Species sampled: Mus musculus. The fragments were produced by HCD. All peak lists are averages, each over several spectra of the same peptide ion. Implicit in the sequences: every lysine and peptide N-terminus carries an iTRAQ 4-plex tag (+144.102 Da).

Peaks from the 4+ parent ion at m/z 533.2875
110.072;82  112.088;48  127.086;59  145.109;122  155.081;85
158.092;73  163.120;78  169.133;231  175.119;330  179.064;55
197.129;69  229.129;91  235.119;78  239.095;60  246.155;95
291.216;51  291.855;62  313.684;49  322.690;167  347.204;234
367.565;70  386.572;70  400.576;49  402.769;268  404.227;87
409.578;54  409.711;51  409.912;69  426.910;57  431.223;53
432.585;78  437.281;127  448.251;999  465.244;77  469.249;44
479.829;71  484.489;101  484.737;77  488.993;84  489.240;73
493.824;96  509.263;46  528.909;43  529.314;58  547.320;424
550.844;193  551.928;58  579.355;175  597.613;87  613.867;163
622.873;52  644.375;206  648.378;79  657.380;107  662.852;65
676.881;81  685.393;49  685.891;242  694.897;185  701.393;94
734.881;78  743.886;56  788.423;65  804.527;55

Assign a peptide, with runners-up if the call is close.
KKDS[Phospho]LNGSSGPVTTAR, probability 99%

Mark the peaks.
immonium R-17 112.09; internal GP-28 127.09; tag ion 145.11; internal GP 155.08; y1-17 158.09; internal PV-28 169.13; y1 175.12; internal PV 197.13; y2-17 229.13; y2 246.16; y6-18^2 313.68; y6^2 322.69; y3 347.20; b3^2 402.77; y4-17 431.22; b4-98^2 437.28; y4 448.25; b5-98^2 493.82; y5-18 529.31; y5 547.32; b6-98^2 550.84; b7-98^2 579.36; b8-98^2 622.87; y6 644.38; b8-18^2 662.85; b10-98^2 694.90; y7 701.39; b10-18^2 734.88; b10^2 743.89; y8 788.42; b3 804.53